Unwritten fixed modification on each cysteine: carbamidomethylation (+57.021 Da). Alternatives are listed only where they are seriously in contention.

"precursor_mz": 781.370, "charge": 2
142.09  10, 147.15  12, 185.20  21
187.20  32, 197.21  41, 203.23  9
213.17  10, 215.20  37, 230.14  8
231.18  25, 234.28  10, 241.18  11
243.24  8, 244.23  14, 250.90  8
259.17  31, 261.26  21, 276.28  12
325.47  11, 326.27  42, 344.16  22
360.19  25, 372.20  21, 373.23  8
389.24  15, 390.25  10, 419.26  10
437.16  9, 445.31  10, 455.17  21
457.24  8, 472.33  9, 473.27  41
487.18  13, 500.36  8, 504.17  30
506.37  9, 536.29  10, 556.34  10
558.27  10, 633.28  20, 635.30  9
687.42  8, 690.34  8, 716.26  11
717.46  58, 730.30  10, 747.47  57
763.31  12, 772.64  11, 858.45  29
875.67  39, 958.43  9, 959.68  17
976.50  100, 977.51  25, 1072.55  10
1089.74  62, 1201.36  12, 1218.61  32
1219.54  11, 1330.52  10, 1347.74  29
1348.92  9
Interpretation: LTEELTQNENENK
P(correct): 99%
Alternative assignments: nothing close
Modified residues: none | Chemical formula: C63H104N18O28 | Calculated monoisotopic mass: 1560.7267 Da | Share of listed intensity explained: 66% | Cleavages seen: 10 of 12 | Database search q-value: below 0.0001 | Protein: Centrosomal protein of 128 kDa (CEP128, Q6ZU80) | Residues: 764-776 | Observed mass: 1560.725 Da
Ion assignments: 147.15 [y1], 261.26 [y2], 504.17 [y4], 633.28 [y5], 747.47 [y6], 875.67 [y7], 976.50 [y8], 1089.74 [y9], 1218.61 [y10], 1347.74 [y11], 215.20 [b2], 344.16 [b3], 473.27 [b4], 687.42 [b6], 243.24 [y2-18], 244.23 [y2-17], 372.20 [y3-18], 487.18 [y4-17], 730.30 [y6-17], 858.45 [y7-17], 958.43 [y8-18], 1072.55 [y9-17], 197.21 [b2-18], 326.27 [b3-18], 455.17 [b4-18], 187.20 [a2], 445.31 [a4], 558.27 [a5], 772.64 [p-18^2], 977.51 [y8 13C], 1219.54 [y10 13C], 1348.92 [y11 13C]

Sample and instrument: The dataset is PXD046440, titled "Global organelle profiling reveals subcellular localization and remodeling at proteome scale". The study covers Homo sapiens and Human coronavirus OC43. Sample details: strain: HEK293; material: cells. Proteolysis was carried out with trypsin. Peptides were fragmented with HCD and the spectra were recorded on Orbitrap Fusion Lumos. Expect fragment mass errors of up to 0.5 m/z.